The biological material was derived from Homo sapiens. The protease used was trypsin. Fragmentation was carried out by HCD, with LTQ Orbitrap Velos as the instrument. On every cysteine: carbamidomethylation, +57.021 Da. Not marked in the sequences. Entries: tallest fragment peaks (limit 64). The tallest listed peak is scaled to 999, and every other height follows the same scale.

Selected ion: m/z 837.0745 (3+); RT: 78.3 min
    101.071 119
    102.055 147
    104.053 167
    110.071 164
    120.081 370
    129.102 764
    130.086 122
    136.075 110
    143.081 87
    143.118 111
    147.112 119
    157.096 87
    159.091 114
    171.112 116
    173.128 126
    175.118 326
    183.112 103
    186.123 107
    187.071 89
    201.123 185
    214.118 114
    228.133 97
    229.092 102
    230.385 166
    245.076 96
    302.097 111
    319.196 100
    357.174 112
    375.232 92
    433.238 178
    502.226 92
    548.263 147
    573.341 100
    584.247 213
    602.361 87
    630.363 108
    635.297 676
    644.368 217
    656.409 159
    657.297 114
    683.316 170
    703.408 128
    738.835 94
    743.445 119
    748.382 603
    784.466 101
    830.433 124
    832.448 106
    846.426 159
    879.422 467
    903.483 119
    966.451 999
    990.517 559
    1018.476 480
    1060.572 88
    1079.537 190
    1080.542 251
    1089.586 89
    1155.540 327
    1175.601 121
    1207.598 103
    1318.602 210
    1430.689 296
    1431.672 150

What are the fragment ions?
147.112 [y(1) +K], 319.196 [y(3) +TA], 433.238 [y(4) +N], 548.263 [y(5) +D], 635.297 [y(6) +S], 748.382 [y(7) +L], 879.422 [y(8) +M], 966.451 [y(9) +S], 1079.537 [y(10) +I], 1207.598 [y(12) +GA], 573.341 [b(5)], 630.363 [b(6) +G], 743.445 [b(7) +L], 1430.689 [b(14)], 129.102 [y(1)-H2O], 130.086 [y(1)-NH3], 201.123 [y(2)-NH3], 302.097 [GED internal], 357.174 [GLEG internal], 102.055 [immonium E], 104.053 [immonium M], 1080.542 [y(10) iso1]

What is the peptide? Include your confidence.
LKSIMGLEGEDEGAISMLSDNTAK, probability 0.99

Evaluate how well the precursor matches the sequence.
From the calculated m/z, 837.0769, an error of -2.8 ppm follows.

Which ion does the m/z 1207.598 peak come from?
m/z 1207.598 is assigned as y(12), that is, the last 12 residues (GAISMLSDNTAK), charge 1+.

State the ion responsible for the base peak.
Identity of m/z 966.451: y(9) - the last 9 residues (SMLSDNTAK), charge 1+.

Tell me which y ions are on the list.
y1, y3, y4, y5, y6, y7, y8, y9, y10 and y12.